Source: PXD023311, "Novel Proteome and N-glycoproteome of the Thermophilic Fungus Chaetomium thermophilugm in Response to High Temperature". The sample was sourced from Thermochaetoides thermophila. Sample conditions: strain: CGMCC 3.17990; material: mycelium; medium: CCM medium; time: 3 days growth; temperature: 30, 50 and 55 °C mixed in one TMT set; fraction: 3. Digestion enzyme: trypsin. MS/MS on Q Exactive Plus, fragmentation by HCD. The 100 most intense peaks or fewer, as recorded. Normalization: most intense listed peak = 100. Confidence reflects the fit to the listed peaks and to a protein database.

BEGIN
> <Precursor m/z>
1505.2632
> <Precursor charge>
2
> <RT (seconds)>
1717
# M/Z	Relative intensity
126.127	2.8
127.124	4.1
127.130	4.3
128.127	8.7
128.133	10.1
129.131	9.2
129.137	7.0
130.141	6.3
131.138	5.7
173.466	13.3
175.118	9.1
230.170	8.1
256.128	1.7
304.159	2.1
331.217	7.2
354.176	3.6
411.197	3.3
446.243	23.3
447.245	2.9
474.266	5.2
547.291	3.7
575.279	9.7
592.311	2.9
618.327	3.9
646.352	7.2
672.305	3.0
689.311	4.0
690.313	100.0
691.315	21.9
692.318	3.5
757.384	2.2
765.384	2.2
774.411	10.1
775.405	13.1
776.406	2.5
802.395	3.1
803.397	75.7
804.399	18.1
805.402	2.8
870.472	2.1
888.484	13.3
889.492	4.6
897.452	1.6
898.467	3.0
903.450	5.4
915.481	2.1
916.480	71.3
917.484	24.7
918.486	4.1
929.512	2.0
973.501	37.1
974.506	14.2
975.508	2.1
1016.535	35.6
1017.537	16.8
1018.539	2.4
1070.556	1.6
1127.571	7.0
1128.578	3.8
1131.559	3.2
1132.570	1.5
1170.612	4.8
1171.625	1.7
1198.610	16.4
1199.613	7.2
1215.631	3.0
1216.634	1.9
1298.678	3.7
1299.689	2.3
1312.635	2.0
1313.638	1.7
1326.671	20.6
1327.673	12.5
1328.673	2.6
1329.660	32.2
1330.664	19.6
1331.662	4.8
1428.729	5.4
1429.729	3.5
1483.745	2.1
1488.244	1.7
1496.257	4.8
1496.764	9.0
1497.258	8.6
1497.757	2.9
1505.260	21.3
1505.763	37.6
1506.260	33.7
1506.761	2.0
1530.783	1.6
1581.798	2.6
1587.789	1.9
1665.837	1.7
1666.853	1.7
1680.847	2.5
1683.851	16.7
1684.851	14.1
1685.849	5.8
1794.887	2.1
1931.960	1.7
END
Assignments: {"175.12": "y1 +R", "304.16": "y2 +E", "474.27": "y4 +GL", "646.35": "y6 +AT", "774.41": "y7 +Q", "903.45": "y8 +E", "1016.54": "y9 +L", "1131.56": "y10 +D", "1329.66": "y12 +PT", "1428.73": "y13 +V", "765.38": "y14++ +T", "1683.85": "y16 +PG", "331.22": "b1 +(tmt)-T", "446.24": "b2 +D", "575.28": "b3 +E", "690.31": "b4 +D", "803.40": "b5 +L", "916.48": "b6 +I", "973.50": "b7 +G", "1070.56": "b8 +P", "1127.57": "b9 +G", "1198.61": "b10 +A", "1326.67": "b11 +Q", "1581.80": "b14 +PGT", "1680.85": "b15 +V", "757.38": "y7-NH3", "1312.64": "y12-NH3", "1665.84": "y16-H2O", "1794.89": "y17-NH3", "897.45": "y17-H2O++", "672.31": "b4-H2O", "898.47": "b6-H2O", "547.29": "a3", "775.41": "a5", "888.48": "a6", "1170.61": "a10", "1298.68": "a11", "1496.26": "prec-H2O++", "1505.26": "prec++", "256.13": "internal-PGT", "354.18": "internal-PGAQ", "230.17": "cleaved tag", "126.13": "reporter", "127.12": "reporter", "127.13": "reporter", "128.13": "reporter", "128.13": "reporter", "129.13": "reporter", "129.14": "reporter", "130.14": "reporter", "131.14": "reporter", "447.25": "b2 iso1", "691.32": "b4 iso1", "692.32": "b4 iso2", "776.41": "a5 iso1", "804.40": "b5 iso1", "805.40": "b5 iso2", "889.49": "a6 iso1", "917.48": "b6 iso1", "918.49": "b6 iso2", "974.51": "b7 iso1", "975.51": "b7 iso2", "1017.54": "y9 iso1", "1018.54": "y9 iso2", "1128.58": "b9 iso1", "1132.57": "y10 iso1", "1171.63": "a10 iso1", "1199.61": "b10 iso1", "1299.69": "a11 iso1", "1313.64": "y12-NH3 iso1", "1327.67": "b11 iso1", "1328.67": "b11 iso2", "1330.66": "y12 iso1", "1331.66": "y12 iso2", "1429.73": "y13 iso1", "1496.76": "prec-H2O++ iso1", "1497.26": "prec-H2O++ iso2", "1497.76": "prec-H2O++ iso3", "1505.76": "prec++ iso1", "1506.26": "prec++ iso2", "1506.76": "prec++ iso3", "1666.85": "y16-H2O iso1", "1684.85": "y16 iso1", "1685.85": "y16 iso2"}
Candidates:
#1 (tmt)-TDEDLIGPGAQPGTVPTDLEQATGLER	99%
Mods: a TMT 6/10/11-plex tag on the N-terminus; Elemental formula: C125[13C]4H210N33[15N]O48; Calculated monoisotopic mass: 3008.5141 Da; Matched intensity: 95%; Taxon: Chaetomium thermophilum; Precursor neutral mass: 3008.512 Da; Stretches of unproven order: P12-G13, P16-T17, A22-T23, G24-L25